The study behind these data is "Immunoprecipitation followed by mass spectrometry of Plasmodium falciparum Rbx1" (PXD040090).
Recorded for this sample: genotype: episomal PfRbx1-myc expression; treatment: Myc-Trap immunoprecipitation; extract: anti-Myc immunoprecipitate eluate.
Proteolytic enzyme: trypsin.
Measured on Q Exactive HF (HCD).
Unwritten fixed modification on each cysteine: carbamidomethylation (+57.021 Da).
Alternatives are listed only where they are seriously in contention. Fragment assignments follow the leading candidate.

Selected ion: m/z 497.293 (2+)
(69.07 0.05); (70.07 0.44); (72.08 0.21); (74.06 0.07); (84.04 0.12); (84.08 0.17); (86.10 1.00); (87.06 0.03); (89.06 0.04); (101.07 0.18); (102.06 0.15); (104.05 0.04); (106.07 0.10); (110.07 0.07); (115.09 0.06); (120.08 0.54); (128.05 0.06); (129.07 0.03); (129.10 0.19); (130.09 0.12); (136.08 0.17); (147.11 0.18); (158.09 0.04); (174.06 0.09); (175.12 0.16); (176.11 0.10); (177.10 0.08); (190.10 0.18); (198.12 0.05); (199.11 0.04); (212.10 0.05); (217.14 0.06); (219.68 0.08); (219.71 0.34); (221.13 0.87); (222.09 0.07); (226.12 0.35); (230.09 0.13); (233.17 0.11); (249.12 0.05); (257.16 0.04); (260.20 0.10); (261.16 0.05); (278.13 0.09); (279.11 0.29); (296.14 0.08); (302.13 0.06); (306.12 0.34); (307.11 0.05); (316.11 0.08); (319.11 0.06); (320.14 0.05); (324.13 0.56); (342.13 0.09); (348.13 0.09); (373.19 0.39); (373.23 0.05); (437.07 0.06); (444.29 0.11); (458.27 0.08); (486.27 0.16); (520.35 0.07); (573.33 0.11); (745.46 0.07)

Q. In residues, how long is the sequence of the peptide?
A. Residue count: 8.

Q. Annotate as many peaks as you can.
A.
y1: 147.11
y2: 260.20
y4: 520.35
y6: 745.46
y6 2+: 373.23
b2: 249.12
y1-H2O: 129.10
y1-NH3: 130.09
a1: 74.06
a2: 221.13
internal-FPQ: 373.19
internal-PQFI: 486.27
P immonium: 70.07
Q-NH3 immonium: 84.04
K-NH3 immonium: 84.08
L/I immonium: 86.10
Q immonium: 101.07
F immonium: 120.08

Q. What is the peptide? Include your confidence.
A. {"TFPQFIIK": "fairly high, 95%"}

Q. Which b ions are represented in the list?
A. b2.

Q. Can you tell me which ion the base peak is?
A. Assignment for m/z 86.10: L/I immonium, i.e. the immonium ion of leucine or isoleucine.

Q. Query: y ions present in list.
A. y1, y2, y4 and y6.

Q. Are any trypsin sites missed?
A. No site was missed.